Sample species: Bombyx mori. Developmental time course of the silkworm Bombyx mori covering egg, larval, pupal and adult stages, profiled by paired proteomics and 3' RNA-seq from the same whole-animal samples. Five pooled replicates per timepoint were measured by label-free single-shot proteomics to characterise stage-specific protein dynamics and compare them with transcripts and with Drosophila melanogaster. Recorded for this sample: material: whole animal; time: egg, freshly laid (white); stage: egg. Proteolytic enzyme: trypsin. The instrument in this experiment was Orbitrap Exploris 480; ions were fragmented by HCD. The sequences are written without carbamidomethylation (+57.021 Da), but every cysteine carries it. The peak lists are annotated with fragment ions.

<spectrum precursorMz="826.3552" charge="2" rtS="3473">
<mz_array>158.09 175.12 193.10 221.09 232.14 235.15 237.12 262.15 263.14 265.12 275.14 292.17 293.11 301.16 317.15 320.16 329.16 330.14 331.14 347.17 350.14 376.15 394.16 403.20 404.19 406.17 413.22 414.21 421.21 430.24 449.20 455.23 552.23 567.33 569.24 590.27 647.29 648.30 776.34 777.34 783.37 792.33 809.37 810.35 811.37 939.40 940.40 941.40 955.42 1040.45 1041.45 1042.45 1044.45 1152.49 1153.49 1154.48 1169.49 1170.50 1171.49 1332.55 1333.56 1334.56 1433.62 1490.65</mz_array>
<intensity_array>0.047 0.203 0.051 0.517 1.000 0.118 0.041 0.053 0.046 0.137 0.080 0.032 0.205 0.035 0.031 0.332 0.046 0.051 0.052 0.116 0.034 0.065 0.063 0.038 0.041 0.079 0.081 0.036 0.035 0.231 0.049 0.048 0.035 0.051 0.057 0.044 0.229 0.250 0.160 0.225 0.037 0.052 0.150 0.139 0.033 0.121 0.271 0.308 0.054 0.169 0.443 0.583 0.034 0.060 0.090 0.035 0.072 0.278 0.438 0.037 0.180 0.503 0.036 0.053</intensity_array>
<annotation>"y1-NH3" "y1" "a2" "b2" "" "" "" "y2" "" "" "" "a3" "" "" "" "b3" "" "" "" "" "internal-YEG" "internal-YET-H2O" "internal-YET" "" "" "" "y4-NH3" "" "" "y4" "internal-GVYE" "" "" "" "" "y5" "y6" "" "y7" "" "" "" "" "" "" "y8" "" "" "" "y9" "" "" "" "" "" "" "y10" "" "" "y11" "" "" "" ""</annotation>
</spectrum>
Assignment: YGVYETYEGCPASR
Estimated probability: 99%
Next best: n/a
Formula: C72H102N18O25S
Theoretical neutral mass: 1650.6984 Da
Precursor error: -1.6 ppm
From protein: Ribonucleoside-diphosphate reductase (101741714, A0A8R2ALM6)
Protein's organism: Bombyx mori
Precursor neutral mass: 1650.696 Da
Order taken from the database: Y1-G2, P11-A12